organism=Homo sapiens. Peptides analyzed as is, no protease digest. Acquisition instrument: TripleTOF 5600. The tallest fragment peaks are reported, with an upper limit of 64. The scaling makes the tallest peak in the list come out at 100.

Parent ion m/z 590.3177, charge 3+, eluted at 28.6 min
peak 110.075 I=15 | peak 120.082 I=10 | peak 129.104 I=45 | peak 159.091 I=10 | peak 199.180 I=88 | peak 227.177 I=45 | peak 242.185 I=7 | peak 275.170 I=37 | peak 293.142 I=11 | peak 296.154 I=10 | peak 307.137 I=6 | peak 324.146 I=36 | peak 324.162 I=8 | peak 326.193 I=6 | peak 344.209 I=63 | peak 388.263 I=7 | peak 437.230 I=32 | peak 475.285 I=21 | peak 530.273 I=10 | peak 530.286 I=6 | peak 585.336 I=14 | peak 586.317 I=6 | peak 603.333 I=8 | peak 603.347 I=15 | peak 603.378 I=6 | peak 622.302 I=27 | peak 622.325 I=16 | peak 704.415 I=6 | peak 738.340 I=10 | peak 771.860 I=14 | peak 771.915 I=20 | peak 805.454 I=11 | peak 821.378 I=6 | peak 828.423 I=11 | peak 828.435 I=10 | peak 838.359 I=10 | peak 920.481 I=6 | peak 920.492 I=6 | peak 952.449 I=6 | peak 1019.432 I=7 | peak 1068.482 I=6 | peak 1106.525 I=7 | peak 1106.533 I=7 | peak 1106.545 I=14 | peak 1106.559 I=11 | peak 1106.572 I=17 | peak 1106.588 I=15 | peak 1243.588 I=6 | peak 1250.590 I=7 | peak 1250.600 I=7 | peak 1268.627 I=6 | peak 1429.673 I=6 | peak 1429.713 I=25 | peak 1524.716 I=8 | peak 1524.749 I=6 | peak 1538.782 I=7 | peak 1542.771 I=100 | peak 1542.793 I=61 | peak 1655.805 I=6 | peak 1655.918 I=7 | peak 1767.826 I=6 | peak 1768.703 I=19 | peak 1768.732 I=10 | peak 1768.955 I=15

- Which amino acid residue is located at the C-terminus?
  Q, glutamine.

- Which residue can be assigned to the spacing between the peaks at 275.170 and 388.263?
  Gap 113.093: leucine or isoleucine (L/I), residue mass 113.084.

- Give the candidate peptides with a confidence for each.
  {"LLLWHWDTTQSLKQ": "confident"}

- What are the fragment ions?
  m/z 1542.771: y12
m/z 199.180: a2
m/z 227.177: b2
m/z 275.170: y2
m/z 324.146: int WH
m/z 437.230: int LWH
m/z 622.302: y10²⁺
m/z 475.285: y4
m/z 603.347: y5
m/z 585.336: y5-H2O
m/z 1106.545: y9
m/z 805.454: y7
m/z 159.091: Imm-W
m/z 828.435: y13²⁺
m/z 242.185: int LK
m/z 388.263: y3
m/z 1429.673: y11
m/z 1524.749: y12-H2O
m/z 920.481: y8
m/z 586.317: y5-NH3
m/z 1243.588: y10

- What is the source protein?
  Low affinity immunoglobulin epsilon Fc receptor (FCER2, P06734), residues 42 to 55.

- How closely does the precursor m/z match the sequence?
  Error +0.3 ppm vs. calculated m/z 590.3175.